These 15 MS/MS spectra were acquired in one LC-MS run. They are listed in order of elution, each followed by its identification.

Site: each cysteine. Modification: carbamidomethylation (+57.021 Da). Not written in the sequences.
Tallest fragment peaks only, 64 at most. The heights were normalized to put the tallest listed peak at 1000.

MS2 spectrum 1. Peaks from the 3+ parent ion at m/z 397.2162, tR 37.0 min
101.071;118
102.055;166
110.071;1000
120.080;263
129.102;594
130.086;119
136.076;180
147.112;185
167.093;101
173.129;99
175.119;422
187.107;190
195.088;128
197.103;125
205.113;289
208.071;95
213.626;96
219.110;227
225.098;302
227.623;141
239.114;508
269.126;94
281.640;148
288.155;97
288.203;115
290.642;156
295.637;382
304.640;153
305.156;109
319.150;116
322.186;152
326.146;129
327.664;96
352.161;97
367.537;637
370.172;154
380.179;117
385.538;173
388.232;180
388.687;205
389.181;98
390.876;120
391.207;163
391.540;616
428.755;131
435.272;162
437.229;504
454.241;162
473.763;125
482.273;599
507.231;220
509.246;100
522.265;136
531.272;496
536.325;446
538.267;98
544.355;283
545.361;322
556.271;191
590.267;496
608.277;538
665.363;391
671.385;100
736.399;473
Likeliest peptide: KSTHAETLFR (99%)
Fragment annotation: imm E (102.055), imm H (110.071), imm F (120.080), y1 (175.119), b4-NH3^2 (219.110), b4^2 (227.623), y2-NH3 (305.156), b6-NH3^2 (319.150), y2 (322.186), int. STH (326.146), b6^2 (327.664), parent-H2O^3 (391.207), parent-NH3^3 (391.540), y3 (435.272), y7^2 (437.229), b4 (454.241), y9-H2O^2 (522.265), y9^2 (531.272), y4 (536.325), y5 (665.363), y6 (736.399)

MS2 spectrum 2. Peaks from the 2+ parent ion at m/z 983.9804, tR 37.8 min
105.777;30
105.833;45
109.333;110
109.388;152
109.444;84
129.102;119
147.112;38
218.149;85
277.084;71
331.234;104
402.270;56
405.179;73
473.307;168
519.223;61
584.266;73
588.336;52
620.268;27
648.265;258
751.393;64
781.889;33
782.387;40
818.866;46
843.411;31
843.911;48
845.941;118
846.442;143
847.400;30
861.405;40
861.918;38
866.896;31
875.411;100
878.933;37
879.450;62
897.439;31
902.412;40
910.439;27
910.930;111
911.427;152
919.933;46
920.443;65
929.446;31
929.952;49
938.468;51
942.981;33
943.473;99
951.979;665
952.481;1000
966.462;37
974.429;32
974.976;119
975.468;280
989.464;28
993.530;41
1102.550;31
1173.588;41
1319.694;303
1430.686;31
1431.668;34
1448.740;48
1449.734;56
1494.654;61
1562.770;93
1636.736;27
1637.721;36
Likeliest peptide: M[Oxidation]EKNEPTQNKYDAALAK (99%)
Fragment annotation: y1-H2O (129.102), y1 (147.112), y2 (218.149), b2 (277.084), y3 (331.234), y4 (402.270), b3 (405.179), y5 (473.307), b4 (519.223), b5-CH4SO (584.266), y6 (588.336), a5 (620.268), b5 (648.265), y7 (751.393), y14^2 (781.889), y14^2+i (782.387), b14^2 (818.866), y15^2 (845.941), y15^2+i (846.442), b15-NH3^2 (866.896), b15^2 (875.411), b16-NH3^2 (902.412), b16^2 (910.930), b16^2+i (911.427), parent-CH4SO^2 (951.979), parent-CH4SO^2+i (952.481), b8 (974.429), parent-H2O^2 (974.976), parent-NH3^2 (975.468), y9 (993.530), y12 (1319.694), y13 (1448.740), y13+i (1449.734), b12 (1494.654), y14 (1562.770), b14 (1636.736)

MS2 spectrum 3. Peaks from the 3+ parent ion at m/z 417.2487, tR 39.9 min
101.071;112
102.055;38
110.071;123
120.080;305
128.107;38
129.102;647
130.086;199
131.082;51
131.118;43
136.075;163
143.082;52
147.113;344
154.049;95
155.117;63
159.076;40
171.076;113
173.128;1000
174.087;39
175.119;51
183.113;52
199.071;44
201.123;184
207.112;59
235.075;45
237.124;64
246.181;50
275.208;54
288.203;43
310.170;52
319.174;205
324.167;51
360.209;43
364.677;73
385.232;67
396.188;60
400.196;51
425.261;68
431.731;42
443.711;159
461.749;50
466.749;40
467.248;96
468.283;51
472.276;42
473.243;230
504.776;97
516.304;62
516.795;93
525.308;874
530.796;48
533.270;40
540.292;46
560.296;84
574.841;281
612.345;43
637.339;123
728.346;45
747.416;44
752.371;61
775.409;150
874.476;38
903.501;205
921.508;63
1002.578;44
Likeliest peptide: TVNLREVYKK (98%)
Fragment annotation: imm E (102.055), y1-H2O (129.102), y1-NH3 (130.086), imm Y (136.075), y1 (147.113), a2 (173.128), b2-H2O (183.113), b2 (201.123), y2 (275.208), y7^2 (468.283), y8-H2O^2 (516.304), y8-NH3^2 (516.795), y8^2 (525.308), y9^2 (574.841)
Probable co-eluting peptide: SM[Oxidation]YTDPDHLR/3 at m/z 417.52, with y1 (175.119), b2 (235.075), y2 (288.203), y3 (425.261), y4 (540.292), y5 (637.339), y6 (752.371)

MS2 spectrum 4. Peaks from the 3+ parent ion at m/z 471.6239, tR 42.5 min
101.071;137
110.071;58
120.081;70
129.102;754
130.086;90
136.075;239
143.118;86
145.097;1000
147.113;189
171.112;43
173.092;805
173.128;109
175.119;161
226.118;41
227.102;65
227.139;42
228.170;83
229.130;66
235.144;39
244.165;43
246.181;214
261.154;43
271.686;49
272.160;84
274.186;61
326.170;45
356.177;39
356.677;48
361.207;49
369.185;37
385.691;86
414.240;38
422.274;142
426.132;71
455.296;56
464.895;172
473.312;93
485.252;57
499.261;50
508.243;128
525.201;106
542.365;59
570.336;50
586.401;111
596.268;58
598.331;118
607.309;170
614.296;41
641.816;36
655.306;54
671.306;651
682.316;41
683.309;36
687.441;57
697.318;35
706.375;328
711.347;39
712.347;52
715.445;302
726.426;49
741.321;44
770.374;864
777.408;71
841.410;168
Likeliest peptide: ARAEAVKTILVNK (90%)
Fragment annotation: y1-H2O (129.102), y1-NH3 (130.086), y1 (147.113), y2 (261.154), b8^2 (414.240), y4-H2O (455.296), y4 (473.312), b5 (499.261), a6 (570.336), y5 (586.401), b6 (598.331), y6 (687.441), b7 (726.426)
Probable co-eluting peptide: TAVYM[Oxidation]DVK/2 at m/z 471.73, with b2 (173.092), y2 (246.181), b3 (272.160), y3 (361.207), y4 (508.243), y5 (671.306), y6 (770.374), y7 (841.410)

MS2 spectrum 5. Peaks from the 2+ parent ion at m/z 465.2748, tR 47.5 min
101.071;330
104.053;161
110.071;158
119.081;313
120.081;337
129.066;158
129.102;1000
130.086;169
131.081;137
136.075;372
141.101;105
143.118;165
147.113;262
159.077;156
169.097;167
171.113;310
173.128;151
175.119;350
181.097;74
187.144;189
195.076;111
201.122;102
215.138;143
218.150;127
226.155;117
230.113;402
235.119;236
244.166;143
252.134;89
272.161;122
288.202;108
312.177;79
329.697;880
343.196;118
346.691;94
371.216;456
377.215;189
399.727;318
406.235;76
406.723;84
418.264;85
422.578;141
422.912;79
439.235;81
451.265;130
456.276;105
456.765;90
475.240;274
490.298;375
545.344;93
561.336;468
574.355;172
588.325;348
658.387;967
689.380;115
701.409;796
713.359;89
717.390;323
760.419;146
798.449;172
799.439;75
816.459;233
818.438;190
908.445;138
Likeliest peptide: LGTPAITTR (99%)
Fragment annotation: a2 (143.118), b2 (171.113), y1 (175.119), a3 (244.166), b3 (272.161), y6^2 (329.697), y7-H2O^2 (371.216), y3 (377.215), y8-H2O^2 (399.727), parent-NH3^2 (456.765), y4 (490.298), y5 (561.336), y6 (658.387), y8-H2O (798.449), y8 (816.459)

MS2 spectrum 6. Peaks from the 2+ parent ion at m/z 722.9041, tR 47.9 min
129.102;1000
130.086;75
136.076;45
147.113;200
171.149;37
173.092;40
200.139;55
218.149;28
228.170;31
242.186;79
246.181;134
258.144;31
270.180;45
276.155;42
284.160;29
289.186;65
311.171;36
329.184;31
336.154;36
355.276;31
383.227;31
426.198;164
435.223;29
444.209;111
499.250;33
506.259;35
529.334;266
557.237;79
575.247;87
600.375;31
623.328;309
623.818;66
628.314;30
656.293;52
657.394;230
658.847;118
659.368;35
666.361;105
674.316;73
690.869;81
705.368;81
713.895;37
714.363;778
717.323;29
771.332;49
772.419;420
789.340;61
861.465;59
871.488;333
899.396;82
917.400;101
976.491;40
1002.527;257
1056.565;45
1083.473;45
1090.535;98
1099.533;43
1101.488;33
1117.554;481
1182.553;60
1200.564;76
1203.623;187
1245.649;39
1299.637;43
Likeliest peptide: IKLNDTTGNVIEK (90%)
Fragment annotation: y1-H2O (129.102), y1-NH3 (130.086), y1 (147.113), b2 (242.186), y2-H2O (258.144), y2 (276.155), y6 (659.368), y12^2 (666.361), parent-H2O^2 (713.895), y8 (861.465), y9 (976.491), b10 (1056.565), y10 (1090.535), y11 (1203.623)
Probable co-eluting peptide: EAKDMVDGAPSVVK/2 at m/z 723.37, with y2 (246.181), b4 (444.209), y5 (529.334), b5 (575.247), y7 (657.394), b6 (674.316), y8 (772.419), b7 (789.340), y9 (871.488), b9 (917.400), y10 (1002.527), b11 (1101.488), y11 (1117.554), y12 (1245.649)

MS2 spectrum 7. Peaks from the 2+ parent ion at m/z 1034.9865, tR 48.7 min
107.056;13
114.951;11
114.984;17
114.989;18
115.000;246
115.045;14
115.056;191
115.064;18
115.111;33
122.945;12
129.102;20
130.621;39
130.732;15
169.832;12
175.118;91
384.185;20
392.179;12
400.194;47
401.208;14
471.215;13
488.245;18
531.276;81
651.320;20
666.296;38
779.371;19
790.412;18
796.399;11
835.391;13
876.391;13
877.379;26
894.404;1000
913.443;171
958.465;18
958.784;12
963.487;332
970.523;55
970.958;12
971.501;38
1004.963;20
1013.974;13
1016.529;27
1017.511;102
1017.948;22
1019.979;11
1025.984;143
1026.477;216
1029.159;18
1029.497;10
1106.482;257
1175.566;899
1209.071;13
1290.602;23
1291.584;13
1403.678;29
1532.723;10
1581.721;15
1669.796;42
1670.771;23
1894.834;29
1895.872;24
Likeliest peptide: GADRHEIDPDGGYVVSPER (99%)
Fragment annotation: y1 (175.118), y3-NH3 (384.185), b4 (400.194), y3 (401.208), y4-NH3 (471.215), y4 (488.245), b6 (666.296), b7 (779.371), y15^2 (835.391), b8-H2O (876.391), b8-NH3 (877.379), b8 (894.404), y16^2 (913.443), y9 (963.487), y17^2 (970.958), parent-H2O^2 (1025.984), parent-NH3^2 (1026.477), b10 (1106.482), y11 (1175.566), y12 (1290.602), y13 (1403.678), y14 (1532.723), b15 (1581.721), y15 (1669.796), b18 (1894.834)

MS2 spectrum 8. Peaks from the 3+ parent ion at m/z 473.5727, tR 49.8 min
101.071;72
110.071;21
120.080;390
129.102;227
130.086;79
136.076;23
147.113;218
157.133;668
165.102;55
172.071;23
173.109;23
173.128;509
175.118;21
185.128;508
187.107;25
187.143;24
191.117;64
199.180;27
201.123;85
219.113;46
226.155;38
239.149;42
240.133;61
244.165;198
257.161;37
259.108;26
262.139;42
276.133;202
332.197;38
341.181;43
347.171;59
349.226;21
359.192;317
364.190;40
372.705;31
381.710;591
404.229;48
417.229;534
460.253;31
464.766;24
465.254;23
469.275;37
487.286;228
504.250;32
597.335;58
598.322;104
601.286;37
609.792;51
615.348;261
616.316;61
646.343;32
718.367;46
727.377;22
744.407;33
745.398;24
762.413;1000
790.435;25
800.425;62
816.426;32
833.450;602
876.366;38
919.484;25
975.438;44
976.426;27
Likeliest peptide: SLNGQEFHYVPK (90%)
Fragment annotation: imm Q (101.071), imm H (110.071), imm F (120.080), y1-H2O (129.102), y1-NH3 (130.086), imm Y (136.076), y1 (147.113), a2 (173.128), b2 (201.123), y2-H2O (226.155), y2 (244.165), y10-NH3^2 (601.286), y10^2 (609.792), y6 (790.435), y7 (919.484)

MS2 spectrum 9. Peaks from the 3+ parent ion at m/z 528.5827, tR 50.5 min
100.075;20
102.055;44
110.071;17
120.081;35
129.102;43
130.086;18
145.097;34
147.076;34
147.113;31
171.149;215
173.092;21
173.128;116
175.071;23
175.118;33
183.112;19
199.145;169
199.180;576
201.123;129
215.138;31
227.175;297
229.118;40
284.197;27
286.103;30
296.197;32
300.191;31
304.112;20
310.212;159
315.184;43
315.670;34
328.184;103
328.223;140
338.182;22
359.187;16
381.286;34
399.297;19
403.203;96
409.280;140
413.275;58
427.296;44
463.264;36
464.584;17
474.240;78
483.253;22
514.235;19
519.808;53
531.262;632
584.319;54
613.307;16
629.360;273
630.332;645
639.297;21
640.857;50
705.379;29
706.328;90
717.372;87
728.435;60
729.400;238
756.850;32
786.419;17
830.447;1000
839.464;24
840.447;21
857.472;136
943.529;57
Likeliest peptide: ATAERDGMIDTFEK (90%)
Fragment annotation: imm E (102.055), imm F (120.081), y1-H2O (129.102), y1-NH3 (130.086), a2 (145.097), y1 (147.113), b2 (173.092), y5 (639.297), y12^2 (706.328), y13^2 (756.850)
Probable co-eluting peptide: IITVVGAGGNR/2 at m/z 528.81, with y1 (175.118), b2 (227.175), b3 (328.223), y4 (403.203), y5 (474.240), y6 (531.262), y7 (630.332), y8 (729.400), y9 (830.447), y10 (943.529)

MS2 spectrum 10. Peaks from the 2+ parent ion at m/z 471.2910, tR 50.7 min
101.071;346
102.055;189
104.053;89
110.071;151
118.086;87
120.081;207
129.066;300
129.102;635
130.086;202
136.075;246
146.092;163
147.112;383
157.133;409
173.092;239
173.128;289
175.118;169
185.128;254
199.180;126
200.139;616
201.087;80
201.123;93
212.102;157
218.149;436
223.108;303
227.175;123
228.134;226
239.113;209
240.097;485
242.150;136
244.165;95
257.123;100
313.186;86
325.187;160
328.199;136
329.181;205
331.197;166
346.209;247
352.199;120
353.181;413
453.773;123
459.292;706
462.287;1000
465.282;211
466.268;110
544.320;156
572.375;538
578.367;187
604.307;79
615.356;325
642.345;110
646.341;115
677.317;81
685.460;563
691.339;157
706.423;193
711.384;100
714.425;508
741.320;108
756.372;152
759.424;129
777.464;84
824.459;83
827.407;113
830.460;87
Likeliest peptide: QQLLLQAK (99%)
Fragment annotation: a1 (101.071), y1-H2O (129.102), y1-NH3 (130.086), y1 (147.112), int. LL-CO (199.180), y2-H2O (200.139), y2-NH3 (201.123), y2 (218.149), int. LL (227.175), b2-H2O (239.113), b2-NH3 (240.097), int. QL (242.150), b2 (257.123), int. LQA (313.186), y3-H2O (328.199), y3-NH3 (329.181), y3 (346.209), b3-H2O (352.199), b3-NH3 (353.181), y4 (459.292), parent-H2O^2 (462.287), b4-H2O (465.282), b4-NH3 (466.268), y5 (572.375), b5-H2O (578.367), y6 (685.460), b6-H2O (706.423), b7-H2O (777.464)

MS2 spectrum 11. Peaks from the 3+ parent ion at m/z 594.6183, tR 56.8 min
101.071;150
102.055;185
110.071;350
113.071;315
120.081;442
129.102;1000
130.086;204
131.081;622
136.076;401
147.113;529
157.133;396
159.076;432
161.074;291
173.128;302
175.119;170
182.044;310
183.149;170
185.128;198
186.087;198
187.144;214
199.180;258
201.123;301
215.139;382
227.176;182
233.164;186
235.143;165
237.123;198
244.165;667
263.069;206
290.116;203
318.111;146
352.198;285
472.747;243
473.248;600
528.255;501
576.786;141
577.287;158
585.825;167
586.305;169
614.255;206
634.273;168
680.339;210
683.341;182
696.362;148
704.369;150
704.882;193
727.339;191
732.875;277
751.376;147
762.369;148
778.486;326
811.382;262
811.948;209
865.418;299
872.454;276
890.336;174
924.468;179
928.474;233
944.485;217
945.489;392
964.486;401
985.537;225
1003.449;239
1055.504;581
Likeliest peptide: DM[Oxidation]ITHIPFDEEKYK (90%)
Fragment annotation: imm E (102.055), imm H (110.071), imm F (120.081), y1-H2O (129.102), y1-NH3 (130.086), imm Y (136.076), y1 (147.113), b2 (263.069), int. ITH (352.198), y8^2 (528.255), b5 (614.255), y5 (696.362), b6 (727.339), y6 (811.382), y8 (1055.504)

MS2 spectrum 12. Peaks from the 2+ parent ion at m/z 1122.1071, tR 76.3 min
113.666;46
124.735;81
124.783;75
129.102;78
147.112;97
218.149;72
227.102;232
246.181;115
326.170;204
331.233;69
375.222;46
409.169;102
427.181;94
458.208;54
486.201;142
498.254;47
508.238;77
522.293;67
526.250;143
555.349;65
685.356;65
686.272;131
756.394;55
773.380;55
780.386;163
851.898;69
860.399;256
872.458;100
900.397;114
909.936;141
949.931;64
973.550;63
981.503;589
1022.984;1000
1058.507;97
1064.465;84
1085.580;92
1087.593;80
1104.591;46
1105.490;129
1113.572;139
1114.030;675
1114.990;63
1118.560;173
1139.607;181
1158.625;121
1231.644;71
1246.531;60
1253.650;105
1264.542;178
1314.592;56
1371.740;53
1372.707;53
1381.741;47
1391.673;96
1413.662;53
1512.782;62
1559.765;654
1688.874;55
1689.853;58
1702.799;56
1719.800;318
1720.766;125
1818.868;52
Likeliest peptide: KAIELSTENVANGGGPFGAVIAK (90%)
Fragment annotation: y1-H2O (129.102), y1 (147.112), y2 (218.149), y3 (331.233), b5 (555.349), y11 (973.550), b10 (1085.580), y12 (1087.593), y13 (1158.625), b12-NH3 (1253.650), y15 (1371.740), y18 (1688.874)
Probable co-eluting peptide: EAPEVCPACLHPQAYFEVK/2 at m/z 1123.02, with y2 (246.181), y3 (375.222), b4 (427.181), y4 (522.293), b5 (526.250), y5 (685.356), y6 (756.394), y8 (981.503), y9 (1118.560), y10 (1231.644), b11 (1264.542), y11 (1391.673), y13 (1559.765), y14 (1719.800), y15 (1818.868)

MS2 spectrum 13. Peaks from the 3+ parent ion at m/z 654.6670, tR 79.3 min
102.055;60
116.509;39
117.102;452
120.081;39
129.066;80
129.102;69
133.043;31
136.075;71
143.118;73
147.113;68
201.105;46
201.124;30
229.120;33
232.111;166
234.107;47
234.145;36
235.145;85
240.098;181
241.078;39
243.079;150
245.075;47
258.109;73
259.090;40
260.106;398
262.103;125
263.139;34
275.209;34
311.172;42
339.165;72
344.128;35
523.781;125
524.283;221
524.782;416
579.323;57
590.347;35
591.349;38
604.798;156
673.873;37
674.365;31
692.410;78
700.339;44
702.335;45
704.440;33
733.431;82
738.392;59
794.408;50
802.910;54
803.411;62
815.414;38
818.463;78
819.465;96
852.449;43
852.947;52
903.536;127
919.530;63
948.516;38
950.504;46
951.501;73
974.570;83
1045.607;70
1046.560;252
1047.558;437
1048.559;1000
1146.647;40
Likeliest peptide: EQVEEEATAAGIVDMIKK via the M+1 peak (90%)
Fragment annotation: a1 (102.055), y1-H2O (129.102), y1 (147.113), b2-H2O (240.098), b2-NH3 (241.078), b2 (258.109), y2 (275.209), b3-H2O (339.165), y13^2 (673.873), y6 (733.431), y14^2 (738.392), y15-NH3^2 (794.408), y15^2 (802.910), y15^2+i (803.411), y16^2 (852.449), y16^2+i (852.947), y8 (903.536), y9 (974.570), y10 (1045.607), y11 (1146.647)

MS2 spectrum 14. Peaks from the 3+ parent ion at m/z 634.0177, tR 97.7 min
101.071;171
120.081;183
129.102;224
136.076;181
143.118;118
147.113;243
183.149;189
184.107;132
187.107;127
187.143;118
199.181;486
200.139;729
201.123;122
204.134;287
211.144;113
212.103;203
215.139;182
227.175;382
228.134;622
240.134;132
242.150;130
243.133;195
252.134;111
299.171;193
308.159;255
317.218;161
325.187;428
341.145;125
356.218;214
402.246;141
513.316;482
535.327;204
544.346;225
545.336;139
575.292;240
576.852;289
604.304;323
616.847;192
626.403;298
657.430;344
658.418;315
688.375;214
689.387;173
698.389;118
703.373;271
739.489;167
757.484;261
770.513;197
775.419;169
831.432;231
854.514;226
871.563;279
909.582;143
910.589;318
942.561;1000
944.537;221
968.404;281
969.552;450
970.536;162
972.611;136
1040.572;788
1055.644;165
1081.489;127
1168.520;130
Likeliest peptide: ILEMPDQTTTIILQGVK (98%)
Fragment annotation: imm Q (101.071), y1-H2O (129.102), y1 (147.113), a2 (199.181), b2 (227.175), b3 (356.218), y5 (544.346), y6 (657.430), y7 (770.513), y8 (871.563), y9 (972.611), y10-H2O (1055.644)
Probable co-eluting peptide: NPIGQVIDILGK/2 at m/z 633.87, with y2 (204.134), b2 (212.103), y3 (317.218), b3 (325.187), y6 (658.418), y7 (757.484), y9 (942.561)

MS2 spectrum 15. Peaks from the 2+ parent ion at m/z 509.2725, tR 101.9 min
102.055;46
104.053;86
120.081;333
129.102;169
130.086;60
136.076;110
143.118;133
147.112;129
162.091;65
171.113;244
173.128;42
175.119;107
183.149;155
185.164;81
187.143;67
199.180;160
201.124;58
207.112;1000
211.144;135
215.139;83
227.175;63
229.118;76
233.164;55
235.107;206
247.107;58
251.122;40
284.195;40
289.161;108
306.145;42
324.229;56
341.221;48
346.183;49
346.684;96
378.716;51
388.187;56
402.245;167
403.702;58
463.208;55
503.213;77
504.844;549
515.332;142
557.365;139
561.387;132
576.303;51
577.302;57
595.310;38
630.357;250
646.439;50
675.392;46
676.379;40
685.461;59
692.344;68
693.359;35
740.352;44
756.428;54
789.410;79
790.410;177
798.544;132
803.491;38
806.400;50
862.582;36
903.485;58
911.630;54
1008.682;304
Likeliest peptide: [Gln->pyro-Glu]-QYLDLLNR (90%)
Fragment annotation: imm Y (136.076), y1 (175.119), a2 (247.107), y2 (289.161), b3 (388.187), y3 (402.245), b4 (503.213), y4 (515.332), y5 (630.357)
Probable co-eluting peptide: SFAVLPILKPSLLK/3 at m/z 509.33, with y1 (147.112), b2 (235.107), b3 (306.145), y5 (557.365), y6 (685.461), y7 (798.544), y8 (911.630), y9 (1008.682)

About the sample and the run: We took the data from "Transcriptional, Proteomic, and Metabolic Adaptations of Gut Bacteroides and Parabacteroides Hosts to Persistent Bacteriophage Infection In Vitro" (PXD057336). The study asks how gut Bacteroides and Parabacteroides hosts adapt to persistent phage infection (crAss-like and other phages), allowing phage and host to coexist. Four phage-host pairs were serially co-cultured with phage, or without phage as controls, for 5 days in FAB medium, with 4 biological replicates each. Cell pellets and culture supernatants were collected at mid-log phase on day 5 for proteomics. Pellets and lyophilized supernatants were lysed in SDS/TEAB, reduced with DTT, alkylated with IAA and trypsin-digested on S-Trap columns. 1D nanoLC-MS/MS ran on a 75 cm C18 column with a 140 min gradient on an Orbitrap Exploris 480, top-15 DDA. Digestion was done with trypsin. Data were collected with HCD fragmentation on Orbitrap Exploris 480.